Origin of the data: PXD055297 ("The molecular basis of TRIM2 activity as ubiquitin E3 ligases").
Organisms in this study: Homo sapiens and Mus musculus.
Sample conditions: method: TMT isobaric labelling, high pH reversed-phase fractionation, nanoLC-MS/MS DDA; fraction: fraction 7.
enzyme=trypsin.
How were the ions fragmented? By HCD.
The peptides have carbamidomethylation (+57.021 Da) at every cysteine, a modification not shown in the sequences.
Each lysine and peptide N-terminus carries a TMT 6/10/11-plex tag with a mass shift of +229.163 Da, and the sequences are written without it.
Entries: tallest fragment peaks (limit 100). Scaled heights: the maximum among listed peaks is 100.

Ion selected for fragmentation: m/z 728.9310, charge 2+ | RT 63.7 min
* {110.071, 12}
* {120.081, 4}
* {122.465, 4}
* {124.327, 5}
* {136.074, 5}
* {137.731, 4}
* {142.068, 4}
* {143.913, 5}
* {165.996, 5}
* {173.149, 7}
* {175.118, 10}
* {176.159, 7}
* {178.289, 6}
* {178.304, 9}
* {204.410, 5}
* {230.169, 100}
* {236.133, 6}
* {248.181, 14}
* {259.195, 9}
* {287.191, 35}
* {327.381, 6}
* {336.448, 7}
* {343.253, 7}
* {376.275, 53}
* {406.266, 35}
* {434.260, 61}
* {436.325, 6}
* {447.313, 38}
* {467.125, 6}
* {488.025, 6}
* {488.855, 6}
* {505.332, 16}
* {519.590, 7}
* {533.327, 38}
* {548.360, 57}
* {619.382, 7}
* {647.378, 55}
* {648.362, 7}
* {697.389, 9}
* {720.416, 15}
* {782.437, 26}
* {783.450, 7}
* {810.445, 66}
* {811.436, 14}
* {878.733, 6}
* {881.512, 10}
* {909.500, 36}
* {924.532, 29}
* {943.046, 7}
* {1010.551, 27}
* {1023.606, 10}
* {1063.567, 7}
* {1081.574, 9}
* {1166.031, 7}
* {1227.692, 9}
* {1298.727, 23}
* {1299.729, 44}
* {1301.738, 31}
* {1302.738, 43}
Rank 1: GFVNYVTAK
Probability correct: 99%
Mass error: -1.2 ppm; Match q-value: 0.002; Precursor neutral mass: 1455.847 Da; Peptide ends: one end was not made by the enzyme; Order taken from the database: none
Explained peaks: [(376.28, "y1"), (447.31, "y2"), (548.36, "y3"), (924.53, "y6"), (1023.61, "y7"), (287.19, "b1"), (434.26, "b2"), (533.33, "b3"), (647.38, "b4"), (810.45, "b5"), (909.50, "b6"), (1010.55, "b7"), (1081.57, "b8"), (1063.57, "b8-H2O"), (259.20, "a1"), (406.27, "a2"), (505.33, "a3"), (782.44, "a5"), (881.51, "a6"), (720.42, "prec-NH3^2"), (120.08, "imm. F"), (136.07, "imm. Y"), (230.17, "cleaved tag")]